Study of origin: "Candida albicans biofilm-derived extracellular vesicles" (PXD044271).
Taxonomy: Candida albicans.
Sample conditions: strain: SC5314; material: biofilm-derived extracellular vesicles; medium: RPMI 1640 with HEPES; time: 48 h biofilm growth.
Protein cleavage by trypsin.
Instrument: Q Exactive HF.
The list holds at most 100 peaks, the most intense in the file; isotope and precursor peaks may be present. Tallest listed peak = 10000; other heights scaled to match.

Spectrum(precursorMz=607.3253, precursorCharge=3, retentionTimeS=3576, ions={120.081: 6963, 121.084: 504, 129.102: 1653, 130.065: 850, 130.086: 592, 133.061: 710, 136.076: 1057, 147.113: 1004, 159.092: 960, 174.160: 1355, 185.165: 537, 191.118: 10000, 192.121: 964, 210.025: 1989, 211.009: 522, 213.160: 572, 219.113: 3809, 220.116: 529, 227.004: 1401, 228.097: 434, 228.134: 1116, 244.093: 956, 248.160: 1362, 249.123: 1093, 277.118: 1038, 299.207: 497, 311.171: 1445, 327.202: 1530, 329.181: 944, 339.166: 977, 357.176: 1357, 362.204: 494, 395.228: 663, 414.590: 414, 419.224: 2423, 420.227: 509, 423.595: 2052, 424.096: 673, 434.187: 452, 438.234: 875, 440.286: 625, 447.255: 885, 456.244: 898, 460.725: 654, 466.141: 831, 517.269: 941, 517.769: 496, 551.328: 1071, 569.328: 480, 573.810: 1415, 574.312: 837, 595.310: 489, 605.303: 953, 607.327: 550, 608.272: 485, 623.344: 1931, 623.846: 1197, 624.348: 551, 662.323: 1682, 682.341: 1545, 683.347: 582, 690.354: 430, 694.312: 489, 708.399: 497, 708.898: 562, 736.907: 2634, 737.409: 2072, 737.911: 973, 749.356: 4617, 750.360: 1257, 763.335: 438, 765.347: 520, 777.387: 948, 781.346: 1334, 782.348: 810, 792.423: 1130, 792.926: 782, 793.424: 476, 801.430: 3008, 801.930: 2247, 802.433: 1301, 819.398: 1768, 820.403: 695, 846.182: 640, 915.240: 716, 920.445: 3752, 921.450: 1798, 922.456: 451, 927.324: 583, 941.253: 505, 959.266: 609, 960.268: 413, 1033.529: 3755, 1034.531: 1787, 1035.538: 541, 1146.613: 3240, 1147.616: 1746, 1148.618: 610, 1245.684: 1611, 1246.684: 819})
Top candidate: AFEGGIVIITHSAEFTK
Posterior probability: 99%
Competing matches: none found
PTMs: none
Formula: C84H130N20O25
Precursor error: +1.4 ppm
Backbone bonds with an ion: 13 of 16
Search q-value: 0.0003
Source protein: Elongation factor 3 (CEF3, P25997)
Protein's organism: Candida albicans
Measured neutral mass: 1818.954 Da
Order taken from the database: A1-F2, G5-I6, A13-E14
Interpreted peaks:
120.081: F immonium
121.084: F immonium+i
129.102: y1-H2O
130.086: y1-NH3
147.113: y1
185.165: IV-CO internal
191.118: a2
192.121: a2+i
213.160: IV internal
219.113: b2
220.116: b2+i
228.134: GGI internal
244.093: EGG internal
248.160: y2
249.123: FT internal
277.118: FE internal
327.202: GGIV internal
357.176: EGGI internal
395.228: y3
460.725: y8²⁺
517.269: y9²⁺
517.769: y9²⁺+i
573.810: y10²⁺
574.312: y10²⁺+i
595.310: y5
607.327: p³⁺
623.344: y11²⁺
623.846: y11²⁺+i
624.348: y11²⁺+2i
682.341: y6
683.347: y6+i
708.399: y13²⁺
708.898: y13²⁺+i
736.907: y14²⁺
737.409: y14²⁺+i
737.911: y14²⁺+2i
792.423: y15-H2O²⁺
792.926: y15-H2O²⁺+i
793.424: y15-H2O²⁺+2i
801.430: y15²⁺
801.930: y15²⁺+i
802.433: y15²⁺+2i
819.398: y7
820.403: y7+i
920.445: y8
921.450: y8+i
922.456: y8+2i
1033.529: y9
1034.531: y9+i
1035.538: y9+2i
1146.613: y10
1147.616: y10+i
1148.618: y10+2i
1245.684: y11
1246.684: y11+i